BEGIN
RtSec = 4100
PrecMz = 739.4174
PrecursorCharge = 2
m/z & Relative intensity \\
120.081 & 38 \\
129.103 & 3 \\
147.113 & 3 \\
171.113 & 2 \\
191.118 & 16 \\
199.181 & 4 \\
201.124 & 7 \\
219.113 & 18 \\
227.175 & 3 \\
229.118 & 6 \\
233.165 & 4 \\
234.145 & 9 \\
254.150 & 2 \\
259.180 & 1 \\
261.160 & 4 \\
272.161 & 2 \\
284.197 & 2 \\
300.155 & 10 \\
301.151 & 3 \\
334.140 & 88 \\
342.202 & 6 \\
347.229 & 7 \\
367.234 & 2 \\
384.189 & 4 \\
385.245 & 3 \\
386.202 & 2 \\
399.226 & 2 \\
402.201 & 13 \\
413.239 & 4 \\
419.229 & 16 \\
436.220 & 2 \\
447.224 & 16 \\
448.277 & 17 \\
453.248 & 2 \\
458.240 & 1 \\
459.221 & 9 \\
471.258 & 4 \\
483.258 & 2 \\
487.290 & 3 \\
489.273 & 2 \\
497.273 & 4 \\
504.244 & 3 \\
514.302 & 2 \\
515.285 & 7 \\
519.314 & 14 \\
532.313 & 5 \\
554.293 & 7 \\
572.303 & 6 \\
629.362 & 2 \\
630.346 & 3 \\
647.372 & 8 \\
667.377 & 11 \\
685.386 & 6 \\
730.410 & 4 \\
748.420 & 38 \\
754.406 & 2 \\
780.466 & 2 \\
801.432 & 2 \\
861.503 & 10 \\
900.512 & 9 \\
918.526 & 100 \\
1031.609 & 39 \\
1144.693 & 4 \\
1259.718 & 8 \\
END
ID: FADLLGITQATLSK
Estimated confidence: 99%
Other possibilities: none
Formula: C67H112N16O21
Intensity explained: 85%
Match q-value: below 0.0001
Source protein: Helix-turn-helix domain-containing protein (FUT82_01315, A0AAE6IRB6)
Precursor neutral mass: 1476.820 Da
Ion assignments:
mz,ion
147.11,y1
234.15,y2
347.23,y3
448.28,y4
519.31,y5
647.37,y6
748.42,y7
861.50,y8
918.53,y9
1031.61,y10
1144.69,y11
1259.72,y12
219.11,b2
334.14,b3
447.22,b4
730.41,b7
129.10,y1-H2O
629.36,y6-H2O
630.35,y6-NH3
900.51,y9-H2O
191.12,a2
419.23,a4
171.11,int LG
199.18,int LL-CO
201.12,int LS
227.18,int LL
229.12,int DL
254.15,int GIT-H2O
272.16,int GIT
284.20,int LLG
300.16,int ADL
301.15,int TQA
342.20,int DLL
385.25,int LGIT
399.23,int DLLG
402.20,int TQAT
413.24,int ADLL
120.08,F immonium

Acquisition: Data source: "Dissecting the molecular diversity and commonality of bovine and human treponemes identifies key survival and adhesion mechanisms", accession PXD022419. Conditions of this sample: organism: Treponema phagedenis; material: cell pellet. The proteins underwent trypsin digestion. Acquisition instrument: Q Exactive.